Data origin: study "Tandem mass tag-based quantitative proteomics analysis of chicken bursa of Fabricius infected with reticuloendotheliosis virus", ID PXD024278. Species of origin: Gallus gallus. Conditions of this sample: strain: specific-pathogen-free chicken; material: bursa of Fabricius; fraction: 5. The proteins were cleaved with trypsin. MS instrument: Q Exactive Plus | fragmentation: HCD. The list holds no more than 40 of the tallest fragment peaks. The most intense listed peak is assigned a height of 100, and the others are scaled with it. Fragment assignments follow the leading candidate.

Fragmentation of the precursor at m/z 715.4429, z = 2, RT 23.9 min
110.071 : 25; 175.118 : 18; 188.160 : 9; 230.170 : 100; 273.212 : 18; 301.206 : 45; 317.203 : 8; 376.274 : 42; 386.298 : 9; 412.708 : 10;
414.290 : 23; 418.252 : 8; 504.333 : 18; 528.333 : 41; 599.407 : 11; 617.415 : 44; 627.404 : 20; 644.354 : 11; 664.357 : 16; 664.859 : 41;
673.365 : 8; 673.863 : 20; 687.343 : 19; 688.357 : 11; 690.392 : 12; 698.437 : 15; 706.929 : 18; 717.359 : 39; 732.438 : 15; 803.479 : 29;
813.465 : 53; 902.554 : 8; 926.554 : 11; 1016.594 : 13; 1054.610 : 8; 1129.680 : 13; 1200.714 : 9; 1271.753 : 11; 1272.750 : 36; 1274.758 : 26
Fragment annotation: 230.170 = intact tag, 273.212 = a1, 301.206 = b1, 376.274 = y1, 386.298 = a2, 414.290 = b2, 504.333 = y2, 528.333 = b3, 599.407 = y3-H2O, 617.415 = y3, 627.404 = b4, 698.437 = b5, 706.929 = precursor-NH3++, 732.438 = y4, 803.479 = y5, 813.465 = b6, 902.554 = y6, 926.554 = b7, 1016.594 = y7, 1054.610 = b8, 1129.680 = y8
Best candidate: [TMT6plex]-ALNVADLQK[TMT6plex] 0.99
PTMs: a TMT 6/10/11-plex tag on the N-terminus and a TMT 6/10/11-plex tag on K9; Formula: C58[13C]8H114N14[15N]2O18; Precursor mass error: +0.4 ppm; Share of listed intensity explained: 62%; Protein's organism: Gallus gallus; Measured neutral mass: 1428.871 Da; Residues whose order the peaks leave open: none